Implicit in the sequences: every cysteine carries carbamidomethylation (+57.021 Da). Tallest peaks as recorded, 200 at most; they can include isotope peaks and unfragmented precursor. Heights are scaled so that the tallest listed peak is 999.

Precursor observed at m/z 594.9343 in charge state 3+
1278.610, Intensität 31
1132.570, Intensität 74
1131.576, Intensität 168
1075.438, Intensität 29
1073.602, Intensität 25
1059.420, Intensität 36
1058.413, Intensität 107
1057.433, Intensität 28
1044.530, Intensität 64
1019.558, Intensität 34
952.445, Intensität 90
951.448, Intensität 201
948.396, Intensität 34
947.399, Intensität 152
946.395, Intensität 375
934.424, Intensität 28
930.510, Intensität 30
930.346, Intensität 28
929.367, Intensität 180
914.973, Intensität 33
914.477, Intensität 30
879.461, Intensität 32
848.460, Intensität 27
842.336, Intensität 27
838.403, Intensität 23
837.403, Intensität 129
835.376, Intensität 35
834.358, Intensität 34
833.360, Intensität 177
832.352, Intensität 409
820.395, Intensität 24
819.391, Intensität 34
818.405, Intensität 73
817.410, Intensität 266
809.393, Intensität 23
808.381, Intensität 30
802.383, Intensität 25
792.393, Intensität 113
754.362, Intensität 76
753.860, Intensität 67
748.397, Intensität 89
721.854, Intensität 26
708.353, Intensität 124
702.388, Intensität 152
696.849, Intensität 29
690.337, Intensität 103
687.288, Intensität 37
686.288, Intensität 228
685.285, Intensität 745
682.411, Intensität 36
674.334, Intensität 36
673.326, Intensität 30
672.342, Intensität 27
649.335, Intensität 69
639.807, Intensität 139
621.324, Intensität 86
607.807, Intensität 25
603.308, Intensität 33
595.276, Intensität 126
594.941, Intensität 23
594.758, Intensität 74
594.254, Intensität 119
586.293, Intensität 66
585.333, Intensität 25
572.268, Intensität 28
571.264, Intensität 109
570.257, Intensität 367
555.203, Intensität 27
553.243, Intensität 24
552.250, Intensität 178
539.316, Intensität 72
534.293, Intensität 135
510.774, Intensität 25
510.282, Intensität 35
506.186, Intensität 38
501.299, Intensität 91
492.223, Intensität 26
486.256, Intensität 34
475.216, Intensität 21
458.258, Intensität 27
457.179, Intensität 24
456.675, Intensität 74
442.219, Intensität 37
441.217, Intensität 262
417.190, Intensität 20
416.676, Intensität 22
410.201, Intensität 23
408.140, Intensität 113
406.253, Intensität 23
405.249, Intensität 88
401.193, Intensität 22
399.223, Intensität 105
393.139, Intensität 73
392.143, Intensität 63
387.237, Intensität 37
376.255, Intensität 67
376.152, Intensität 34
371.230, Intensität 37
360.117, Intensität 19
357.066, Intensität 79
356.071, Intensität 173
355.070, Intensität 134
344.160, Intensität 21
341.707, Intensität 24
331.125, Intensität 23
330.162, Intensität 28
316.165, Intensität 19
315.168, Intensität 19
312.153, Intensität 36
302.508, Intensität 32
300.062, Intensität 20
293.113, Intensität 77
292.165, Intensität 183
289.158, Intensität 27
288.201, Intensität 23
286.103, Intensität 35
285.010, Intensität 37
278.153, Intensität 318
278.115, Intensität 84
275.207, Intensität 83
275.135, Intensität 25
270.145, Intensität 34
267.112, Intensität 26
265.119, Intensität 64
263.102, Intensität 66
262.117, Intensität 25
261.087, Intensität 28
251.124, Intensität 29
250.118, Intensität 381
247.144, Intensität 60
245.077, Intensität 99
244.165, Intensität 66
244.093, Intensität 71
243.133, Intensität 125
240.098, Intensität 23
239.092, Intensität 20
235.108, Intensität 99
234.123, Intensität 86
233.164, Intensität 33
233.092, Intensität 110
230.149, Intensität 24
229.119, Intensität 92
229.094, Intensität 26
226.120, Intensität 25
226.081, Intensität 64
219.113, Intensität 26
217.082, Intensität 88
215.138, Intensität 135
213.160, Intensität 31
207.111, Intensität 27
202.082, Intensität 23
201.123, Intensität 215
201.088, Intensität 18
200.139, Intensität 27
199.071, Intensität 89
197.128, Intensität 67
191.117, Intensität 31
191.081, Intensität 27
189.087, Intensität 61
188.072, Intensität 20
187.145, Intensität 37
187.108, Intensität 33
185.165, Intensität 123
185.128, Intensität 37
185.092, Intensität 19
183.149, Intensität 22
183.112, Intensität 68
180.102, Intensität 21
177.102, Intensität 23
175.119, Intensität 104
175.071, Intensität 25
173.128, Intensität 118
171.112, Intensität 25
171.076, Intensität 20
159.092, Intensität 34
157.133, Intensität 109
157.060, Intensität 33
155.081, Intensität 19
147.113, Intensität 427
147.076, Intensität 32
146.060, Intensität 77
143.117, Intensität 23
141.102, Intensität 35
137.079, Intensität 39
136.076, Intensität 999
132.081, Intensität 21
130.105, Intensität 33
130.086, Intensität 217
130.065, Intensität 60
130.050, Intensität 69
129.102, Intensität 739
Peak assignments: 147.113 y1; 278.153 y2; 441.217 y3; 570.257 y4; 685.285 y5; 832.352 y6; 416.676 y6++; 946.395 y7; 1075.438 y8; 292.165 b2; 405.249 b3; 534.293 b4; 621.324 b5; 708.353 b6; 837.403 b7; 951.448 b8; 129.102 y1-H2O; 130.086 y1-NH3; 552.250 y4-H2O; 929.367 y7-NH3; 1057.433 y8-H2O; 1058.413 y8-NH3; 275.135 b2-NH3; 387.237 b3-H2O; 603.308 b5-H2O; 819.391 b7-H2O; 410.201 b7-H2O++; 147.076 internal SS-CO; 157.060 internal SS-H2O; 175.071 internal SS; 189.087 internal ES-CO; 199.071 internal ES-H2O; 215.138 internal LE-CO; 217.082 internal ES; 226.081 internal EN-H2O; 234.123 internal NF-CO; 235.108 internal FD-CO; 243.133 internal LE; 244.093 internal EN; 245.077 internal DE; 262.117 internal NF; 263.102 internal FD; 265.119 internal EY-CO; 293.113 internal EY; 331.125 internal SEN; 371.230 internal KLE; 392.143 internal FDE; 408.140 internal DEY; 458.258 internal KLES; 506.186 internal ENFD; 136.076 imm(Y); 137.079 imm(Y) isotope; 406.253 b3 isotope; 442.219 y3 isotope; 571.264 y4 isotope; 572.268 y4 2nd isotope; 686.288 y5 isotope; 687.288 y5 2nd isotope; 820.395 b7-H2O isotope; 833.360 y6 isotope; 834.358 y6 2nd isotope; 838.403 b7 isotope; 947.399 y7 isotope; 948.396 y7 2nd isotope; 952.445 b8 isotope; 1059.420 y8-NH3 isotope
What it could be:
1) YKLESSENFDEYMK - 99%
Precursor mass error: -0.4 ppm
Matched intensity: 57%
Cleavages seen: 12 of 13
Protein match: Fatty acid-binding protein, muscle (100120312, A0A7M7G8Q8)
Position in protein: 9-22
Precursor neutral mass: 1781.781 Da
Likely also present: NYDIM(ox)SNIDYYTKK (3+), giving 275.207 y2; 278.115 b2; 376.255 y3; 393.139 b3; 539.316 y4; 817.410 y6; 1044.530 y8

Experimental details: Sample: Nasonia vitripennis. Cleavage enzyme: trypsin. Measurements were performed with Q Exactive HF as the instrument.